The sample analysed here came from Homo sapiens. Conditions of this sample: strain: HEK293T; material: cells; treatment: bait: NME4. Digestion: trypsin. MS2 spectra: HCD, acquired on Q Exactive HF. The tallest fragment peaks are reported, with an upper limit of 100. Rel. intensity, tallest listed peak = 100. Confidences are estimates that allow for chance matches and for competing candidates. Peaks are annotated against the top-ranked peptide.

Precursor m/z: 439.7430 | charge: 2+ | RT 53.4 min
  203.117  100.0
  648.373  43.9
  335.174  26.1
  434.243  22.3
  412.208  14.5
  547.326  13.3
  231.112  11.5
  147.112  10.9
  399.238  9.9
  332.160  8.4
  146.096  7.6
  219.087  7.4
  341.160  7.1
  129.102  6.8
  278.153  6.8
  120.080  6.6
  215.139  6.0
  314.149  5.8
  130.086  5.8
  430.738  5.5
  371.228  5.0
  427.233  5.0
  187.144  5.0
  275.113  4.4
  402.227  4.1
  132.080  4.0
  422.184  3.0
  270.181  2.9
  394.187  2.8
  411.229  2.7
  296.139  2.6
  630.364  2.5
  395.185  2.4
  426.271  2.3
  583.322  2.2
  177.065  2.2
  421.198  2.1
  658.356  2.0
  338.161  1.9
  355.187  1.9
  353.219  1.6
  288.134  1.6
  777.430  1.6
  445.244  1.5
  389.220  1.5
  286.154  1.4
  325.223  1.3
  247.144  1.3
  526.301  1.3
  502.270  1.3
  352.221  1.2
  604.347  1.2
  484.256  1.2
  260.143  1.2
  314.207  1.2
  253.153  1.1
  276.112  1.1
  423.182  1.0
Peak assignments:
147.112	y1 +K
278.153	y2 +M
335.174	y3 +G
434.243	y4 +V
547.326	y5 +L
648.373	y6 +T
231.112	b2 +[Delta:H(2)C(2)]-GF
332.160	b3 +T
445.244	b4 +L
129.102	y1-H2O
130.086	y1-NH3
260.143	y2-H2O
630.364	y6-H2O
777.430	y7-H2O
389.220	y7-H2O++
314.149	b3-H2O
427.233	b4-H2O
526.301	b5-H2O
583.322	b6-H2O
203.117	a2
430.738	prec-H2O++
187.144	int TL-CO
215.139	int TL
270.181	int LVG
314.207	int TLV
371.228	int TLVG
120.080	Imm-F
Match: [Delta:H(2)C(2)]-GFTLVGMK
Confidence in the match: 80%
Close rivals: n/a